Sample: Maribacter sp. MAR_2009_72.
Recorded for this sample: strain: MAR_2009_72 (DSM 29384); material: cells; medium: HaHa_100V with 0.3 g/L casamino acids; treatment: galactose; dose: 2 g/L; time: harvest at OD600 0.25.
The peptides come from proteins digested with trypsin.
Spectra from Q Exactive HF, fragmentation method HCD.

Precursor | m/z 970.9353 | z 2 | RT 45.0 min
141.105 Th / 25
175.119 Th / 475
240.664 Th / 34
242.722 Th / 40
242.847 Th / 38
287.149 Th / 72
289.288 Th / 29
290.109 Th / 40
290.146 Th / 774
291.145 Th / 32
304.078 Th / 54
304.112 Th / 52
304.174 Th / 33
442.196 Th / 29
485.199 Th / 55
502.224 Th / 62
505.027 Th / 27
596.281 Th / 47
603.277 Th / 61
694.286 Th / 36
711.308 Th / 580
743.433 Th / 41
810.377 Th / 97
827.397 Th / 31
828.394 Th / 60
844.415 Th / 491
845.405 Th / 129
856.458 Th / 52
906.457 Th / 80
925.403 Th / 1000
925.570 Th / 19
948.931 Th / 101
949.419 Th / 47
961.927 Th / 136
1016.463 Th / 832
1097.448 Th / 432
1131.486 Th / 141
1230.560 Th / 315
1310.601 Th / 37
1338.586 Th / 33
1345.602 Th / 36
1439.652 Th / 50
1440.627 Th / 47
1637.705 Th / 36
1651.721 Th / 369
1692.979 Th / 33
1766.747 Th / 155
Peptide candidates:
1) FRYEDVN[Deamidated]GDGAITPDDR: 0.99
Modifications: deamidation on N7 | Theoretical neutral mass: 1939.8548 Da | Backbone bonds with an ion: 10 of 16 | Observed mass: 1939.856 Da
Matched peaks:
| m/z | ion |
|---|---|
| 175.119 | y1 |
| 287.149 | b2-NH3 |
| 290.146 | y2 |
| 304.174 | b2 |
| 485.199 | y4-NH3 |
| 502.224 | y4 |
| 596.281 | b4 |
| 603.277 | y5 |
| 694.286 | b5-NH3 |
| 711.308 | b5 |
| 810.377 | b6 |
| 827.397 | y8-NH3 |
| 844.415 | y8 |
| 925.403 | b7 |
| 961.927 | parent-H2O²⁺ |
| 1016.463 | y10 |
| 1097.448 | b9 |
| 1131.486 | y11 |
| 1230.560 | y12 |
| 1310.601 | a12 |
| 1338.586 | b12 |
| 1439.652 | b13 |
| 1637.705 | y15 |
| 1651.721 | b15 |
| 1766.747 | b16 |